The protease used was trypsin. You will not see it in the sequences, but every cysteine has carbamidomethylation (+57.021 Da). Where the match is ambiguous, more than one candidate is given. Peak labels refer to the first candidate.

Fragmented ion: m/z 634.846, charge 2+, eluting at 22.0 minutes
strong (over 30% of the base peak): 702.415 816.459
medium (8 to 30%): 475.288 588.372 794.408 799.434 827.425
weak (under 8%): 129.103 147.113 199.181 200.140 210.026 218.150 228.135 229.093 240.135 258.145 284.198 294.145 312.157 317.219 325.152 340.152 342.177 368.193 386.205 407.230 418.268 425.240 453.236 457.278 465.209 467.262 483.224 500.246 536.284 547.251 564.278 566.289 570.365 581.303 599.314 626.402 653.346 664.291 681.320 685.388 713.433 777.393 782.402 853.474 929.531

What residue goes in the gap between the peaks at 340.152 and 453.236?
Subtraction gives 113.084, which matches the residue mass of leucine or isoleucine (L/I) (113.084).

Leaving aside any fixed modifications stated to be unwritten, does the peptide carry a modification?
Yes. Present: cyclisation to pyroglutamate on the N-terminus.

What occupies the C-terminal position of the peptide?
Lysine (K)

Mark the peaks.
y1 147.113, y2 218.150, y3 317.219, y4 418.268, y5 475.288, y6 588.372, y7 702.415, y8 816.459, b3 340.152, b4 453.236, b6 681.320, b7 794.408, y1-H2O 129.103, y2-H2O 200.140, y5-H2O 457.278, y6-H2O 570.365, y7-NH3 685.388, y8-NH3 799.434, b6-NH3 664.291, a3 312.157, a4 425.240, internal-IN 228.135, internal-NN 229.093, internal-GTV-H2O 240.135, internal-GTV 258.145, internal-INN 342.177, internal-NLGT 386.205

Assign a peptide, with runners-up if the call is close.
(pyro)-QDLINNLGTVAK (99%)

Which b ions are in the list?
b3, b4, b6 and b7.

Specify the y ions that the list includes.
y1, y2, y3, y4, y5, y6, y7 and y8.

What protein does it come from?
Heat shock protein 90, putative (BN1205_104350, B9QJS4, Toxoplasma gondii), residues 169 to 180.